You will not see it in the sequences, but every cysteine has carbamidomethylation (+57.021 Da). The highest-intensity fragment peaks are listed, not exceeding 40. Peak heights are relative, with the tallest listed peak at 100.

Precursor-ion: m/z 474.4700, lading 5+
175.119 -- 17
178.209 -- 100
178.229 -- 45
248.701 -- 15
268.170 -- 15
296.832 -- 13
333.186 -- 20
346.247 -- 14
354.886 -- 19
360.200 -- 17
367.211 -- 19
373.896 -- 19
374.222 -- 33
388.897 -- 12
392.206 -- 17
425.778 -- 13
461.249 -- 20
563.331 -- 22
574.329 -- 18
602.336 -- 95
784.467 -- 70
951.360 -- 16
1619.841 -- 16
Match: QVRPVTEK[GG]LPANHPLLTGQR
P(correct): 0.90
Molecular formula: C103H174N34O30; Monoisotopic mass: 2367.3135 Da; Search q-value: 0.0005; Protein match: V-type proton ATPase catalytic subunit A (ATP6V1A, P38606); Protein positions: 213-232; Organism: Homo sapiens; Measured neutral mass: 2367.314 Da; Residues the ladder does not order: Q1-L9, P10-H13, P14-L15, G18-Q19
Identified fragments:
| m/z | ion |
|---|---|
| 175.119 | y1 |
| 360.200 | y3 |
| 461.249 | y4 |
| 574.329 | y5 |
| 784.467 | y7 |
| 602.336 | y11++ |
| 367.211 | b3-NH3 |
| 563.331 | b5-NH3 |

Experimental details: The sample analysed here came from Homo sapiens. Sample conditions: strain: HEK293T; material: cells; extract: K-ε-GG ubiquitin remnant peptide enrichment. Proteins were digested with trypsin. For these measurements the instrument was Orbitrap Fusion Lumos and fragmentation was done by HCD.